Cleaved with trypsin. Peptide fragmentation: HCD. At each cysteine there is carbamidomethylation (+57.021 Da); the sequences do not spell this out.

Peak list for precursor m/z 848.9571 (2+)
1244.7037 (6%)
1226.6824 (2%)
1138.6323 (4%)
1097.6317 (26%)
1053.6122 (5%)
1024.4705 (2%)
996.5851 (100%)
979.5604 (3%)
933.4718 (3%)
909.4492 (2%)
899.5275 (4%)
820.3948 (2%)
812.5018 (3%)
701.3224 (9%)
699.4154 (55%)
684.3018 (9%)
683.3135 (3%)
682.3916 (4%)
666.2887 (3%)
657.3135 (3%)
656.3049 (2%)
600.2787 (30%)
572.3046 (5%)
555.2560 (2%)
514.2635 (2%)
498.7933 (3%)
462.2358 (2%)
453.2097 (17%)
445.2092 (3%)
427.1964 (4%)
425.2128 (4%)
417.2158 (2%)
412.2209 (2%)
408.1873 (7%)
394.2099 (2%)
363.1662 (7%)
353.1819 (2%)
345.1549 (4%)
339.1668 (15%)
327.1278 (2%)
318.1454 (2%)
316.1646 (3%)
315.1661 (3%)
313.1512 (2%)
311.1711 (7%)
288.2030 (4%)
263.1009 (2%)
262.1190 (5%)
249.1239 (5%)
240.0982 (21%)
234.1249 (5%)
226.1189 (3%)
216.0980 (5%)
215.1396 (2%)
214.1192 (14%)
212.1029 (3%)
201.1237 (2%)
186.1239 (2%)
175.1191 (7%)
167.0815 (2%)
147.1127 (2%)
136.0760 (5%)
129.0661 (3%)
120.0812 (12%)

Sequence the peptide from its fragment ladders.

The precursor, m/z 848.9571 with charge state 2+, has neutral mass 1695.900 Da.

The y-ion series, read from the C-terminus, with a start of 19.018 (water plus a proton):
y1 175.1191: +156.1013 = R
y2 288.2030: +113.0839 = L/I
y? 699.4154: +411.2124 = a gap that this step does not resolve
y? 812.5018: +113.0864 = L/I
y? 899.5275: +87.0257 = S
y? 996.5851: +97.0576 = P
y? 1097.6317: +101.0466 = T
y? 1244.7037: +147.0720 = F
Beyond the last y ion, up to the whole peptide (MH+): 452.20 = a gap that this step does not resolve

Take a proton (1.007) as the start and read the b series from the N-terminus:
b? 240.0982: +239.0909 = a gap that this step does not resolve
b? 339.1668: +99.0686 = V
b? 453.2097: +114.0429 = N
b? 600.2787: +147.0690 = F
b? 701.3224: +101.0437 = T

From these steps alone: [gap 239.0909]VNFTPSL[gap 411.2124]LR. Mass does not tell L from I, so L stands for either.

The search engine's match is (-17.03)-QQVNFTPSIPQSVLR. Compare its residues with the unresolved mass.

239.0909 = (-17.03)-QQ (calculated 239.091)
411.2124 = PQSV (calculated 411.212)
Whole peptide: calculated 1695.894 Da, measured 1695.900.

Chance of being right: 99%
Assignments:
120.0812: imm(F)
175.1191: y1
186.1239: int. VN-CO
201.1237: int. SI
212.1029: a2
214.1192: int. VN
216.0980: int. QS
226.1189: int. PQ
234.1249: int. NF-CO
240.0982: b2
249.1239: int. FT
262.1190: int. NF
288.2030: y2
311.1711: a3
313.1512: int. PQS
315.1661: int. QSV
339.1668: b3
345.1549: int. NFT-H2O
363.1662: int. NFT
412.2209: int. PQSV
425.2128: a4
453.2097: b4
462.2358: int. VNFT
498.7933: y9^2
600.2787: b5
682.3916: y6-NH3
683.3135: b6-H2O
684.3018: b6-NH3
699.4154: y6
701.3224: b6
812.5018: y7
899.5275: y8
979.5604: y9-NH3
996.5851: y9
1097.6317: y10
1226.6824: y11-H2O
1244.7037: y11